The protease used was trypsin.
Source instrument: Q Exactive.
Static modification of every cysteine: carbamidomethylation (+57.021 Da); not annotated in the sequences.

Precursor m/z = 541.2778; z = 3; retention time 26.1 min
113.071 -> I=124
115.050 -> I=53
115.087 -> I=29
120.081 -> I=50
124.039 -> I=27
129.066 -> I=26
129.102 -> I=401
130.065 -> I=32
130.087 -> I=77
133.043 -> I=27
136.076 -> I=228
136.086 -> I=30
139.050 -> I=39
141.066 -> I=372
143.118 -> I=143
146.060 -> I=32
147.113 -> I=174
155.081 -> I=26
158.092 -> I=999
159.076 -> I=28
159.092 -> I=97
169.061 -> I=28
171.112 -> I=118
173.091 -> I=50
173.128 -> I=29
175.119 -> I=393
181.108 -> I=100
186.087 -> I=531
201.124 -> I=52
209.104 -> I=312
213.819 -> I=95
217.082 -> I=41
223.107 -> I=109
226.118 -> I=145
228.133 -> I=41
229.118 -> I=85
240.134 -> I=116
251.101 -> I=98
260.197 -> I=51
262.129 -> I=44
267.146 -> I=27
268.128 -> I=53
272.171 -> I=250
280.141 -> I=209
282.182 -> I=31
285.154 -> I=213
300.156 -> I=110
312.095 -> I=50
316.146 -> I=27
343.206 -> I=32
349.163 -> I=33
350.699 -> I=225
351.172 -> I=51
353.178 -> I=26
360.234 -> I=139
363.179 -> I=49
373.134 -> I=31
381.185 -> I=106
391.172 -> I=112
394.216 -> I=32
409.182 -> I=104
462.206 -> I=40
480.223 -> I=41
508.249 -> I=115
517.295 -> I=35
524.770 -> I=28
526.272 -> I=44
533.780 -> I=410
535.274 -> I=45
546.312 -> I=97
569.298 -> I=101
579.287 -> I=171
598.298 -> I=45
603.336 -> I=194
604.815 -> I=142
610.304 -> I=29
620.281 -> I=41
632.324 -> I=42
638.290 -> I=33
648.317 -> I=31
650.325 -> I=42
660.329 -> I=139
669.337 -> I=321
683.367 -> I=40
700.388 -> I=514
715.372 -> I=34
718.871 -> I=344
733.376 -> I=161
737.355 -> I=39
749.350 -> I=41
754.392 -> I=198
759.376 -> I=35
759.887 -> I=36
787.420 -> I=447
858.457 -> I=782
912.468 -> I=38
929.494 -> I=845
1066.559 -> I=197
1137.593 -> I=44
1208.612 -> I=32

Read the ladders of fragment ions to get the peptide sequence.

A neutral mass of 1620.812 Da follows from the precursor at m/z 541.2778 with charge 3+.

Series: y; read from: C-terminus; start: water plus a proton (19.018):
y1 175.119: +156.101 = R
y3 360.234: +185.115 = possibly G + K (order not shown)
y4 546.312: +186.078 = W
y5 603.336: +57.024 = G
y6 700.388: +97.052 = P
y7 787.420: +87.032 = S
y8 858.457: +71.037 = A
y9 929.494: +71.037 = A
y10 1066.559: +137.065 = H
y11 1137.593: +71.034 = A
y12 1208.612: +71.019 = A
MH+ exceeds the last y ion by 413.21, corresponding to residues not identified by this step

b ions: N-terminus first, starting mass one proton (1.007):
b2 186.087: +185.080 = possibly A + N, or G + Q (order not shown)
b3 285.154: +99.067 = V

Joining the ladders at b 285.154 and y 1208.612: 129.06 = E

Together the steps give [185.080 Da]VEAAHAASPGW[185.115 Da]R, with each open stretch written as its mass.

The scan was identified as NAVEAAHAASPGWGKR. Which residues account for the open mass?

NA accounts for the 185.080 gap (calc. 185.080).
GK accounts for the 185.115 gap (calc. 185.116).
The peptide's calculated mass is 1620.812 Da.

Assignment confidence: 99%
Annotation: int AS-H2O (141.066) | int AV-CO (143.118) | int PG (155.081) | a_2 (158.092) | int AS (159.076) | W immonium (159.092) | b_2-NH3 (169.061) | int AV (171.112) | y_1 (175.119) | int AH-CO (181.108) | b_2 (186.087) | int VE-CO (201.124) | int AH (209.104) | int VE (229.118) | b_3-H2O (267.146) | b_3-NH3 (268.128) | int AAH (280.141) | b_3 (285.154) | int AVE (300.156) | y_3-NH3 (343.206) | y_6^2 (350.699) | y_3 (360.234) | y_7^2 (394.216) | int EAAH (409.182) | y_10-H2O^2 (524.770) | y_10^2 (533.780) | prec-H2O^3 (535.274) | y_4 (546.312) | y_11^2 (569.298) | y_5 (603.336) | y_12^2 (604.815) | y_13-H2O^2 (660.329) | y_13^2 (669.337) | y_6-NH3 (683.367) | y_6 (700.388) | y_14^2 (718.871) | y_15^2 (754.392) | y_7 (787.420) | y_8 (858.457) | y_9-NH3 (912.468) | y_9 (929.494) | y_10 (1066.559) | y_11 (1137.593) | y_12 (1208.612)